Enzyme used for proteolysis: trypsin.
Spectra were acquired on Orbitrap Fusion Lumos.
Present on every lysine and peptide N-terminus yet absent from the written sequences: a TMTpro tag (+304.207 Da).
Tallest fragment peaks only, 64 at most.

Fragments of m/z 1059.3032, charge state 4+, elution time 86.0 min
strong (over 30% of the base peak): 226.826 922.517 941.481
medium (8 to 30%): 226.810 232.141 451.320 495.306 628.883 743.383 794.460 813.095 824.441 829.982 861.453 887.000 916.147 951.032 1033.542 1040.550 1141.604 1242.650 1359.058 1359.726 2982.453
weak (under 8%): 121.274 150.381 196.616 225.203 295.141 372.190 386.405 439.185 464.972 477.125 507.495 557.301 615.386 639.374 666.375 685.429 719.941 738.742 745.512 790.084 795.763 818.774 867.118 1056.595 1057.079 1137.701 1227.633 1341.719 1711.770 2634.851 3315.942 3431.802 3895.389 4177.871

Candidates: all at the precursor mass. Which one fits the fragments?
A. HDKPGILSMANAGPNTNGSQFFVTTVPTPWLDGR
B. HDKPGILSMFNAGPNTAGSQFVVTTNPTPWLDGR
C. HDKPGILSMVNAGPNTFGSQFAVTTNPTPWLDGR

A

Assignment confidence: 99%
Peaks accounted for: y8 = 941.481, b12++ = 922.517, b11++ = 887.000, b13++ = 951.032, y6 = 743.383, y11 = 1242.650, b10++ = 829.982, y10 = 1141.604, y9 = 1040.550, b21+++ = 916.147, y2 = 232.141, b9++ = 794.460, b3++ = 495.306, b6++ = 628.883, b19+++ = 824.441, b20+++ = 867.118, b7++ = 685.429, y12 = 1341.719, b15++ = 1056.595, b19-NH3++ = 1227.633, y6++ = 372.190, b2 = 557.301, b8-H2O++ = 719.941